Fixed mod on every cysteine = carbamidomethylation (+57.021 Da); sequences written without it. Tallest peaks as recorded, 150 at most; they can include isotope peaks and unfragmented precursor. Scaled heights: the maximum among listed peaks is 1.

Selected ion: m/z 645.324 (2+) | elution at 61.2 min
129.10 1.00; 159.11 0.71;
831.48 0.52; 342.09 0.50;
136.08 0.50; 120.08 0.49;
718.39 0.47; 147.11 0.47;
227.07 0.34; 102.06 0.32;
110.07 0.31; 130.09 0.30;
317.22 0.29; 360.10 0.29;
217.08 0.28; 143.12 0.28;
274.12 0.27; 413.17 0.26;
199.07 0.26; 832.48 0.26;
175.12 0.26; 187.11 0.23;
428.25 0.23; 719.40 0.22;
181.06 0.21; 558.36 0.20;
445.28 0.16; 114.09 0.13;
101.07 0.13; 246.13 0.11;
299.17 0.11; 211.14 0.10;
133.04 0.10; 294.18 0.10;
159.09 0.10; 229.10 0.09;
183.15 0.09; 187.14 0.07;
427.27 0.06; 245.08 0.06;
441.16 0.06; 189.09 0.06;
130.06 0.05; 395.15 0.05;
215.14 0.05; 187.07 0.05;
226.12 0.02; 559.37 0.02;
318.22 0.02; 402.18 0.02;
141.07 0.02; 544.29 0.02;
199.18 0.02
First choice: EDDVLCLQGLK (confident)
Modified residues: only the fixed ones; Formula: C54H92N14O20S; Explained intensity: 60%; Bond coverage: 8 of 10; Observed mass: 1288.633 Da; Termini: one end was not made by the enzyme
Identified fragments:
101.07,Q immonium
102.06,a1
129.10,y1-18
130.09,y1-17
133.04,C(cam) immonium
147.11,y1
217.08,a2
227.07,b2-18
245.08,b2
246.13,internal LC-28
274.12,internal LC
299.17,internal LQG
317.22,y3
318.22,y3 13C
342.09,b3-18
360.10,b3
402.18,internal CLQ
427.27,y4-18
428.25,y4-17
441.16,b4-18
445.28,y4
558.36,y5
718.39,y6
719.40,y6 13C
831.48,y7
832.48,y7 13C

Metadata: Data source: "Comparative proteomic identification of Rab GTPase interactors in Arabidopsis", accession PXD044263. The sample was prepared from Arabidopsis thaliana. Experimental condition: strain: Col-0; material: roots; treatment: naphthyl acetic acid; dose: 5 µM; time: 3 days after treatment (17 days growth); medium: 0.3x Murashige and Skoog, 1% sucrose, liquid; extract: anti-GFP co-immunoprecipitation of crosslinked microsomes. The peptides come from proteins digested with trypsin. MS/MS acquired on Q Exactive.